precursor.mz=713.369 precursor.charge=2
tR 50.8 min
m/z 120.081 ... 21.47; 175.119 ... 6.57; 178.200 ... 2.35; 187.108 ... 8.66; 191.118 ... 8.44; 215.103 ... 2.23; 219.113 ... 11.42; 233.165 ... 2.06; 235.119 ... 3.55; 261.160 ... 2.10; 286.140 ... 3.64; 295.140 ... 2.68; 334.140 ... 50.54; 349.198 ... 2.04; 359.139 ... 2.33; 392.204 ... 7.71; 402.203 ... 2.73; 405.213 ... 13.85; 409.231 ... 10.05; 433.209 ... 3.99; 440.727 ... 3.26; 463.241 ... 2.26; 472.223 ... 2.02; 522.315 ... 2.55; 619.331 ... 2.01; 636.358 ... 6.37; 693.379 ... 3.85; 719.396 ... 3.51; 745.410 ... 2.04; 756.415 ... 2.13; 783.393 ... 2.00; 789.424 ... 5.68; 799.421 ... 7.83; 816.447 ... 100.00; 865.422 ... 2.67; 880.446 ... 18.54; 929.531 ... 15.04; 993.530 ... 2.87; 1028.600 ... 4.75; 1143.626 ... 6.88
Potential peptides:
1. FADVIPM[Oxidation]NLPHR (98%)
Chemical formula: C64H100N18O17S; Calculated mass: 1424.7235 Da; Matched intensity: 89%; Bonds covered: 9 of 11; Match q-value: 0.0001; Taxon: Mus musculus; Order taken from the database: F1-A2, P10-H11
Marked peaks:
120.08  F immonium
175.12  y(1)
187.11  internal-DV-CO
191.12  a(2)
215.10  internal-DV
219.11  b(2)
235.12  internal-PH
286.14  internal-ADV
334.14  b(3)
359.14  internal-PM[Oxidation]N
392.20  y(6)++
405.21  a(4)
409.23  y(3)
433.21  b(4)
440.73  y(7)++
472.22  internal-IPM[Oxidation]N
522.32  y(4)
619.33  y(5)-NH3
636.36  y(5)
719.40  y(6)-CH4SO
783.39  y(6)
816.45  y(7)-CH4SO
880.45  y(7)
929.53  y(8)-CH4SO
993.53  y(8)
1028.60  y(9)-CH4SO
1143.63  y(10)-CH4SO

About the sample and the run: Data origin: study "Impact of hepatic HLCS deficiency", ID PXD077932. organism=Mus musculus. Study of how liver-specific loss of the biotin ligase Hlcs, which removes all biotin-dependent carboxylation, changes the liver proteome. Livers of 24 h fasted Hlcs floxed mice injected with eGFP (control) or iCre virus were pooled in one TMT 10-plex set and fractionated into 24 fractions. Sample conditions: run type: fraction series; material: liver; genotype: Hlcs floxed; time: 24 h fasted; tmt mix: eGFP-injected control and iCre-injected Hlcs liver knockout; fraction: 18. Digestion enzyme: trypsin. Note that the data were acquired on Orbitrap Fusion Lumos with HCD fragmentation.